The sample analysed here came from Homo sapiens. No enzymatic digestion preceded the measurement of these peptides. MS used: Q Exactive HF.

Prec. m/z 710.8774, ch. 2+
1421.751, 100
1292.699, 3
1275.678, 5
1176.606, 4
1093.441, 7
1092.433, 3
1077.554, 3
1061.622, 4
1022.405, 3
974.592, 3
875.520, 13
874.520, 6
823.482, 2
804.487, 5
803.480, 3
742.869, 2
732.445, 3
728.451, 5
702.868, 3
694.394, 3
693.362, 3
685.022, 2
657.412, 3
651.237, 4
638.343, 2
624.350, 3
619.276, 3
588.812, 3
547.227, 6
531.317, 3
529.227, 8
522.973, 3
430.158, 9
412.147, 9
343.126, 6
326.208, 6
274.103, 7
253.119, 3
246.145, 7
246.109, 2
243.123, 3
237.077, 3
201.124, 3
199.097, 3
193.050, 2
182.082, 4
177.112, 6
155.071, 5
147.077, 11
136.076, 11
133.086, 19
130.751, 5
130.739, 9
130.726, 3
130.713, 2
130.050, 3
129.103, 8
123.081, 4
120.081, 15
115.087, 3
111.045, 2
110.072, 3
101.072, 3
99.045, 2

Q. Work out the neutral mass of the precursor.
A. A neutral mass of 1419.740 Da follows from (m/z − 1.00728) × 2.

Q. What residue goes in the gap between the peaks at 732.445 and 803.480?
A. Gap: 71.035 | Match: alanine (A) | Residue mass: 71.037

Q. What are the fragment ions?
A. y1 +Q 147.08, y2 +V 246.15, y6 732.45, y7 +A 803.48, y8 +A 874.52, b1 +[Acetyl]-S 130.05, b3 +GS 274.10, b4-18 343.13, b5-18 430.16, b6-18 529.23, a3 246.11, imm. Q 101.07

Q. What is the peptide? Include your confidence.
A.
1. [Acetyl]-SGSSSVAAMKKVVQ: 0.99

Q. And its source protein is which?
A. Guanine nucleotide-binding protein G(I)/G(S)/G(O) subunit gamma-5 (GNG5, P63218), residues 2 to 15.

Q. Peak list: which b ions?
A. b1 and b3.

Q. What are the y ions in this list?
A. y1, y2, y6, y7 and y8.

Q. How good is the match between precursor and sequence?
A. Calculation gives m/z 710.8769, hence an error of +0.8 ppm.